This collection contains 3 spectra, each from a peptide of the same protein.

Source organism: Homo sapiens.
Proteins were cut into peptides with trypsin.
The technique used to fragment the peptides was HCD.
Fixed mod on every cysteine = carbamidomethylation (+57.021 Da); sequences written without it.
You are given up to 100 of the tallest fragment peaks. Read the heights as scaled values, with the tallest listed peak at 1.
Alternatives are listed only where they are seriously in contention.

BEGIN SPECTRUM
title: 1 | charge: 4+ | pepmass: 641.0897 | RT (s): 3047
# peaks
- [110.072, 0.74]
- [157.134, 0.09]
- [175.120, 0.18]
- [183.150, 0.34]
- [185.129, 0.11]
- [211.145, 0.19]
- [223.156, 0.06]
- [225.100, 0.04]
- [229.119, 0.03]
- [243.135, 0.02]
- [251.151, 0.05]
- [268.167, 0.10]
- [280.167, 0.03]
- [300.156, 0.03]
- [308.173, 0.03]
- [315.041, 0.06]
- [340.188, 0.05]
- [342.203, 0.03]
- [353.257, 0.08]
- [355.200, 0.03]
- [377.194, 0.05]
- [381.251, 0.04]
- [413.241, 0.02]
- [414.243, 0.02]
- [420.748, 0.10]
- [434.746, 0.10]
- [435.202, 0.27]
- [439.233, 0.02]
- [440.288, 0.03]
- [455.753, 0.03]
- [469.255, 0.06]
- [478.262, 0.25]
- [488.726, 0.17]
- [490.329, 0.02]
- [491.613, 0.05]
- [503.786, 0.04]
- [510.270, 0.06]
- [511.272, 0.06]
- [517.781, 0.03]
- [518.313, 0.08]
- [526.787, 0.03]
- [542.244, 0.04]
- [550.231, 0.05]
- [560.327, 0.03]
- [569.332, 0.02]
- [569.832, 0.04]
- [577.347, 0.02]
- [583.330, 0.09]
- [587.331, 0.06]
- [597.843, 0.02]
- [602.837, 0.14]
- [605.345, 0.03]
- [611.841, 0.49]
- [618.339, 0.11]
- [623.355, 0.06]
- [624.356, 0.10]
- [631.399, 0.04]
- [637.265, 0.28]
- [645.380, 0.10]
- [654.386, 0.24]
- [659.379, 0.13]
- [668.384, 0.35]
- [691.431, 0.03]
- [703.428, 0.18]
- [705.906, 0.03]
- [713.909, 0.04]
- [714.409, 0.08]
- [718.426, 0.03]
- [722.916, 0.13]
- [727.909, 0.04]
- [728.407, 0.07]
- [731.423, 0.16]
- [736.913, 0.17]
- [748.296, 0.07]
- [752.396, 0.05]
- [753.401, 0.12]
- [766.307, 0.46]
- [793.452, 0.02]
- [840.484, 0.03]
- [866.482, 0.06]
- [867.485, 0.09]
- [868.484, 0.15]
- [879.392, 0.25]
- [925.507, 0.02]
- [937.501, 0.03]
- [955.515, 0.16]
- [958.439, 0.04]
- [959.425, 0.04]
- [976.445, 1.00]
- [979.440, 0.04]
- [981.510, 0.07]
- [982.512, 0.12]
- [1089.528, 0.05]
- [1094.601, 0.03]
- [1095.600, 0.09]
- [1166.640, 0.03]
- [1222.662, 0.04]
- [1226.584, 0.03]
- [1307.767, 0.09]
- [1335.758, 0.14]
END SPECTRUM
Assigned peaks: y1 = 175.120; y3 = 435.202; y4 = 550.231; y5 = 637.265; y6 = 766.307; y7 = 879.392; y8 = 976.445; y8++ = 488.726; y9 = 1089.528; y10 = 1226.584; b3 = 377.194; b5 = 618.339; b6 = 731.423; b7 = 868.484; b7++ = 434.746; b8 = 955.515; b8++ = 478.262; b9++ = 526.787; b10++ = 583.330; b11++ = 611.841; b12 = 1335.758; b12++ = 668.384; b13++ = 736.913; b13+++ = 491.613; b14++ = 793.452; b20+++ = 753.401; y6-H2O = 748.296; y8-H2O = 958.439; y8-NH3 = 959.425; b8-H2O = 937.501; b8-H2O++ = 469.255; b9-H2O++ = 517.781; b11-H2O++ = 602.837; b12-H2O++ = 659.379; b13-H2O++ = 727.909; a6 = 703.428; a7 = 840.484; a12 = 1307.767; PL-CO internal = 183.150; PL internal = 211.145; IH-CO internal = 223.156; HS internal = 225.100; LE internal = 243.135; IH internal = 251.151; PLG internal = 268.167; GIH internal = 308.173; PLE internal = 340.188; SPLG internal = 355.200; PLGI internal = 381.251; PLGIH internal = 518.313; PLESD internal = 542.244; PLGIHI internal = 631.399; imm(H) = 110.072; b13-H2O++ isotope = 728.407
Call: GYRIQIHSPLGIHIPLESDMER [0.99]

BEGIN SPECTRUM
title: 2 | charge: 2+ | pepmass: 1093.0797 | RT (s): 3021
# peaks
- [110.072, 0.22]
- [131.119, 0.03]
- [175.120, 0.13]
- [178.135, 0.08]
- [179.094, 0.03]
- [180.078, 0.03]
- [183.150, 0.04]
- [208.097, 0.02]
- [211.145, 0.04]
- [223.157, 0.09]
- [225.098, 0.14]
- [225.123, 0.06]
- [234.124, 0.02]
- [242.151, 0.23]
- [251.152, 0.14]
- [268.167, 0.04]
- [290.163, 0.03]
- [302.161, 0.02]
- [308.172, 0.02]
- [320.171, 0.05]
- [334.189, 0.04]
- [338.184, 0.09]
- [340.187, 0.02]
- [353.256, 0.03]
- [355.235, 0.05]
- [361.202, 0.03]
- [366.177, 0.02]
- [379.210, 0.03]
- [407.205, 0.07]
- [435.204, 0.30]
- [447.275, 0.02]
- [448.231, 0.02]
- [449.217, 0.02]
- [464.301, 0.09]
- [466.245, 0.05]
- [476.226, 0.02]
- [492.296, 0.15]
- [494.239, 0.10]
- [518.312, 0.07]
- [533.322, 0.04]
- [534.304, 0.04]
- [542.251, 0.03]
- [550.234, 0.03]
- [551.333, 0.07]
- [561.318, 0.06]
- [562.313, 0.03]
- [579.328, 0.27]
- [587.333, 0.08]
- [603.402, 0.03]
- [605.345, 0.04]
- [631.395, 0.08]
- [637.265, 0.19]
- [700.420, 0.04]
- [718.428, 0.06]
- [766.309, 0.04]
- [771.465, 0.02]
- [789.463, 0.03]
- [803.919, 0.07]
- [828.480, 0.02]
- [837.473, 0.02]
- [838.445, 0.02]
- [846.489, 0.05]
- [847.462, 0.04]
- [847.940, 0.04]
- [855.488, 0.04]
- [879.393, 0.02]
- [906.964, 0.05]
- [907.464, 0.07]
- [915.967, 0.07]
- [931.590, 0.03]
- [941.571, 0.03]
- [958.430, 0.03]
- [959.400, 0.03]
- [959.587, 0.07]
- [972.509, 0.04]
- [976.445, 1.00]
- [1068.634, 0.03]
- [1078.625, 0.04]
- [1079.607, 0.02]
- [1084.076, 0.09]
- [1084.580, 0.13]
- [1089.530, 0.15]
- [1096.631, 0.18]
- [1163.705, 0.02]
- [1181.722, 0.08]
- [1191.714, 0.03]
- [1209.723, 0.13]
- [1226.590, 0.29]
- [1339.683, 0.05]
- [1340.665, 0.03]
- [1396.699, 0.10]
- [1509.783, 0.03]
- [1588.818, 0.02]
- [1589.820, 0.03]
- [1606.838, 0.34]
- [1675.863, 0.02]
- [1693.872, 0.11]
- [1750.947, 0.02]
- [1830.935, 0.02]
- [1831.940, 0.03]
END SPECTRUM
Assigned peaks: y1 = 175.120; y3 = 435.204; y4 = 550.234; y5 = 637.265; y6 = 766.309; y7 = 879.393; y8 = 976.445; y9 = 1089.530; y10 = 1226.590; y11 = 1339.683; y12 = 1396.699; y13 = 1509.783; y14 = 1606.838; y14++ = 803.919; y15 = 1693.872; y16 = 1830.935; y16++ = 915.967; y17++ = 972.509; b2 = 242.151; b3 = 355.235; b4 = 492.296; b5 = 579.328; b7 = 789.463; b8 = 846.489; b10 = 1096.631; b11 = 1209.723; b16 = 1750.947; y8-H2O = 958.430; y14-H2O = 1588.818; y14-NH3 = 1589.820; y15-H2O = 1675.863; y16-H2O++ = 906.964; b2-NH3 = 225.123; b5-H2O = 561.318; b8-H2O = 828.480; b10-H2O = 1078.625; b10-NH3 = 1079.607; b11-H2O = 1191.714; a4 = 464.301; a5 = 551.333; a10 = 1068.634; a11 = 1181.722; precursor-H2O++ = 1084.076; PL-CO internal = 183.150; PL internal = 211.145; IH-CO internal = 223.157; HS internal = 225.098; IH internal = 251.152; PLG internal = 268.167; GIH internal = 308.172; IHS-H2O internal = 320.171; IHS internal = 338.184; PLE internal = 340.187; QIH internal = 379.210; QIHS internal = 466.245; PLGIH internal = 518.312; PLESD internal = 542.251; PLGIHI internal = 631.395; imm(H) = 110.072; y16-H2O++ isotope = 907.464; precursor-H2O++ isotope = 1084.580; y16 isotope = 1831.940
Call: IQIHSPLGIHIPLESDMER [0.99]

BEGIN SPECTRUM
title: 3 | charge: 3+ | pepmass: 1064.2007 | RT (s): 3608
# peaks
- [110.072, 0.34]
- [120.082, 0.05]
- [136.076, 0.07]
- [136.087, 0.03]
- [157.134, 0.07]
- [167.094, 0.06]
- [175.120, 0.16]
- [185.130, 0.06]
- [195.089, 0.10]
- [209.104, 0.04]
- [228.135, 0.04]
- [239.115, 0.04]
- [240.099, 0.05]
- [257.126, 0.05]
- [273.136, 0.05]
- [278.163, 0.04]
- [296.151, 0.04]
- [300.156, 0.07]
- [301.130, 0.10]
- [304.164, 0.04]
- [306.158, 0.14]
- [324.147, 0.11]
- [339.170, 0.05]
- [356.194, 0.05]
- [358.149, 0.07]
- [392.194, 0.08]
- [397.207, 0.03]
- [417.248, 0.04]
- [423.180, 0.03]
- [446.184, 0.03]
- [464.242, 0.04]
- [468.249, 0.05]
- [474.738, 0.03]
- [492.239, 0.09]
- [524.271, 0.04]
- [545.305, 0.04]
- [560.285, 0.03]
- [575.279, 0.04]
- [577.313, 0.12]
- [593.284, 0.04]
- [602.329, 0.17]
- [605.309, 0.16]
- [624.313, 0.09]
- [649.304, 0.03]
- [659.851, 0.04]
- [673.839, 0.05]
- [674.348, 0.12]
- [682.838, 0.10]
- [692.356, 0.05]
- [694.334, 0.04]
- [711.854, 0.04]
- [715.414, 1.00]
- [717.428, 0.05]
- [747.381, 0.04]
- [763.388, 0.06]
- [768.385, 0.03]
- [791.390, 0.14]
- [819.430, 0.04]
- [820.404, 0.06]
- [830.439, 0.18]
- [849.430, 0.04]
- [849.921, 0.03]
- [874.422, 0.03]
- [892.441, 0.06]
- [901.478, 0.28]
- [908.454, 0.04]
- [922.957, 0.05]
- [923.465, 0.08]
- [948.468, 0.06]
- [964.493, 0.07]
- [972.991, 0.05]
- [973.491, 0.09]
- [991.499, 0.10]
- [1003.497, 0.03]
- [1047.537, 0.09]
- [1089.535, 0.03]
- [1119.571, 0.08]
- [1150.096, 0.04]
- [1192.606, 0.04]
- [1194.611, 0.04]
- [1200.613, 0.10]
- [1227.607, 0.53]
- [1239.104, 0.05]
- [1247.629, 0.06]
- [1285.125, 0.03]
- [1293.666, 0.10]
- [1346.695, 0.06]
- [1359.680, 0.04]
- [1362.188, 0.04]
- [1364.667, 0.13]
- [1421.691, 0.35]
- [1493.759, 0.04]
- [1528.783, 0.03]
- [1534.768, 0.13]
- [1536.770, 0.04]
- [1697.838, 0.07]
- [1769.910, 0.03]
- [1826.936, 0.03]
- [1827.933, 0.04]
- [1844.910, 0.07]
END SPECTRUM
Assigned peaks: y1 = 175.120; y2 = 304.164; y3 = 417.248; y4 = 545.305; y5 = 602.329; y6 = 715.414; y7 = 830.439; y8 = 901.478; y10 = 1227.607; y11 = 1364.667; y11++ = 682.838; y12 = 1421.691; y13 = 1534.768; y14 = 1697.838; y14++ = 849.430; y15 = 1844.910; y15++ = 922.957; y19++ = 1150.096; y20++ = 1200.613; y21++ = 1293.666; y22++ = 1362.188; y24+++ = 964.493; b2 = 185.130; b3 = 300.156; b4 = 397.207; b5 = 468.249; b6 = 605.309; b7 = 791.390; b8 = 892.441; b9 = 991.499; b10 = 1119.571; b10++ = 560.285; b11 = 1247.629; b11++ = 624.313; b12 = 1346.695; b13 = 1493.759; b13++ = 747.381; b15 = 1769.910; b16 = 1826.936; y21-NH3++ = 1285.125; b8-H2O = 874.422; b9-H2O = 973.491; b14-NH3++ = 820.404; a2 = 157.134; a6 = 577.313; a7 = 763.388; GH-CO internal = 167.094; GH internal = 195.089; AH internal = 209.104; VQ internal = 228.135; QQ internal = 257.126; HY-CO internal = 273.136; HW-CO internal = 296.151; HY internal = 301.130; PAH internal = 306.158; HW internal = 324.147; VQQ internal = 356.194; PAHW internal = 492.239; PAHWT internal = 593.284; PAHWTV internal = 692.356; imm(H) = 110.072; imm(F) = 120.082; imm(Y) = 136.076; y15++ isotope = 923.465; b16 isotope = 1827.933
Call: ALDPAHWTVQQVFYLGHYYADLGQLER [0.99]

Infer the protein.
Amine oxidase [copper-containing] 2 (AOC2, O75106).

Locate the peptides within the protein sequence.
ALDPAHWTVQQVFYLGHYYADLGQLER (247-273), GYRIQIHSPLGIHIPLESDMER (598-619), IQIHSPLGIHIPLESDMER (601-619).

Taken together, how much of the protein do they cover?
Coverage: 49 of 756 residues, 6%.